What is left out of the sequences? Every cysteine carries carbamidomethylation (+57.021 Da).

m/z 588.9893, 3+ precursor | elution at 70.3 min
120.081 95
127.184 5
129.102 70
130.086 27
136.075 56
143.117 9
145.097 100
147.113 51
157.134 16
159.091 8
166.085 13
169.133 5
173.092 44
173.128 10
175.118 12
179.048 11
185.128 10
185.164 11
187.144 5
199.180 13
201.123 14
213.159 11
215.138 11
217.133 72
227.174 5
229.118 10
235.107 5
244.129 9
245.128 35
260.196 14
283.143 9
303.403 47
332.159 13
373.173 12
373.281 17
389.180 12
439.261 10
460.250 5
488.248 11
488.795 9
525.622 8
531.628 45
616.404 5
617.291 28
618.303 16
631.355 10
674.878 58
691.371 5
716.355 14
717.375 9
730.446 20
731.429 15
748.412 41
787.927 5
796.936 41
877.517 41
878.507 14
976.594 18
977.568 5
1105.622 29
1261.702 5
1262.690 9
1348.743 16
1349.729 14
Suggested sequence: TAPFSGVEVFNKDLLK [99%]
Mods: none; Chemical formula: C82H129N19O24; Explained intensity: 73%; Bonds covered: 12 of 15; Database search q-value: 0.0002; From protein: Thymosin beta-4 (tmsb4, A0A2B4SEM4); Protein positions: 82-97; Taxon: Stylophora pistillata
Peak annotations:
120.081 95 F immonium
127.184 5 unassigned
129.102 70 y1-H2O
130.086 27 y1-NH3
136.075 56 unassigned
143.117 9 unassigned
145.097 100 a2
147.113 51 y1
157.134 16 unassigned
159.091 8 unassigned
166.085 13 unassigned
169.133 5 unassigned
173.092 44 b2
173.128 10 unassigned
175.118 12 unassigned
179.048 11 unassigned
185.128 10 unassigned
185.164 11 unassigned
187.144 5 y3^2
199.180 13 int(LL-CO)
201.123 14 int(VE-CO)
213.159 11 unassigned
215.138 11 unassigned
217.133 72 int(PF-CO)
227.174 5 int(LL)
229.118 10 int(VE)
235.107 5 int(FS)
244.129 9 int(KD)
245.128 35 int(PF)
260.196 14 y2
283.143 9 unassigned
303.403 47 unassigned
332.159 13 int(PFS)
373.173 12 int(SGVE)
373.281 17 y3
389.180 12 int(PFSG)
439.261 10 y7^2
460.250 5 unassigned
488.248 11 int(PFSGV)
488.795 9 y8^2
525.622 8 unassigned
531.628 45 y14^3
616.404 5 y5
617.291 28 int(PFSGVE)
618.303 16 unassigned
631.355 10 y11^2
674.878 58 y12^2
691.371 5 unassigned
716.355 14 unassigned
717.375 9 unassigned
730.446 20 y6
731.429 15 unassigned
748.412 41 y13^2
787.927 5 y14-H2O^2
796.936 41 y14^2
877.517 41 y7
878.507 14 unassigned
976.594 18 unassigned
977.568 5 unassigned
1105.622 29 y9
1261.702 5 y11
1262.690 9 unassigned
1348.743 16 y12
1349.729 14 unassigned

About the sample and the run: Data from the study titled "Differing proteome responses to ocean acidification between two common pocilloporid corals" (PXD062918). Organism(s): Stylophora pistillata. enzyme=trypsin. Precursor fragmentation: HCD.